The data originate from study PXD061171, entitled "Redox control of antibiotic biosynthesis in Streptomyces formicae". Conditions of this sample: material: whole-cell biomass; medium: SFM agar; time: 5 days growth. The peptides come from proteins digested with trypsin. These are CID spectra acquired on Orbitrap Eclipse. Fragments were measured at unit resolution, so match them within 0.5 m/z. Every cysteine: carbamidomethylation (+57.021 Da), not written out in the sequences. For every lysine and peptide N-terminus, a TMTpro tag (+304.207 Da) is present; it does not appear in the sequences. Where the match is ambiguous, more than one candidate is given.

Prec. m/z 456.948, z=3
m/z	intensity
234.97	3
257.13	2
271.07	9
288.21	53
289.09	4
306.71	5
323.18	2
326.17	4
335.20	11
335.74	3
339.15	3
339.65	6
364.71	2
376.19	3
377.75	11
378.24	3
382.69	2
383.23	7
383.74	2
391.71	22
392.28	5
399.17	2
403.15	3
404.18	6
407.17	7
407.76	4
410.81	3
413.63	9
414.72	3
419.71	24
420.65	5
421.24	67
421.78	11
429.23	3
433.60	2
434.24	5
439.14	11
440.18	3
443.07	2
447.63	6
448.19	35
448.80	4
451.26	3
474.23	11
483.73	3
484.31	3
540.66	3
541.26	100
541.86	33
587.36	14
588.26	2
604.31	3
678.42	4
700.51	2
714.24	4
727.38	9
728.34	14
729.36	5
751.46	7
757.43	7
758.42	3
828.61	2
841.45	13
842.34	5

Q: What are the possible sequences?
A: VHAGILADLR - very strong

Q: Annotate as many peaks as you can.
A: 288.21 [y2] | 403.15 [y3] | 474.23 [y4] | 587.36 [y5] | 757.43 [y7] | 404.18 [b1] | 335.20 [b4(2+)] | 391.71 [b5(2+)] | 448.19 [b6(2+)] | 271.07 [b2(2+) or y2-17] | 541.26 [b8(2+) or b2] | 588.26 [y5 iso1] | 758.42 [y7 iso1]

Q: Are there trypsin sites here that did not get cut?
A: No missed sites.

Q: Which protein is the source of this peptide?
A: Bifunctional purine biosynthesis protein PurH (purH, A0A291QEP5), residues 78 to 87.